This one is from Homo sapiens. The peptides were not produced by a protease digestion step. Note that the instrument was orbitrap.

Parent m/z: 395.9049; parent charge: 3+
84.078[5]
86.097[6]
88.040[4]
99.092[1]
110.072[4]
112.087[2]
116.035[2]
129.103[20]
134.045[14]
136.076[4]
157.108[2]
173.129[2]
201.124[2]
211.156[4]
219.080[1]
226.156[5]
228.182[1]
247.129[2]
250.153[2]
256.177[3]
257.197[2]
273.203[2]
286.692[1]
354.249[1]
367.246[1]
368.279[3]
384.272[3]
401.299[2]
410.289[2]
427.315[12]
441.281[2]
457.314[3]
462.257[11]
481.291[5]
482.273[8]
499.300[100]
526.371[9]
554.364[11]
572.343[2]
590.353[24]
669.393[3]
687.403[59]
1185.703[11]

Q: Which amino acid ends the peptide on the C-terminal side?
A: D = aspartate.

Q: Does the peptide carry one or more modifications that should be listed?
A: No reportable modification.

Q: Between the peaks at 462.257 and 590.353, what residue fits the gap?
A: They sit 128.096 apart, and that matches lysine (K) (residue mass 128.095).

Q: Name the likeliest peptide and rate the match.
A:
1) RVKDPKKSLD - near certain, 99%

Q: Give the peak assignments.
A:
immonium L/I 86.10
immonium D 88.04
immonium R-NH3 112.09
y(1)-H2O 116.04
y(1) 134.05
int(SL-CO) 173.13
int(SL) 201.12
int(PK) 226.16
a(2) 228.18
y(2) 247.13
b(4) 2+ 250.15
b(2) 256.18
int(KK) 257.20
int(PKK) 354.25
b(3)-NH3 367.25
b(3) 384.27
int(PKKS) 441.28
int(KKSL) 457.31
y(4) 462.26
b(4)-H2O 481.29
b(4)-NH3 482.27
b(4) 499.30
int(PKKSL) 554.36
y(5)-H2O 572.34
y(5) 590.35
y(6)-H2O 669.39
y(6) 687.40
precursor 1185.70

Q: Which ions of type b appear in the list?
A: b2, b3 and b4.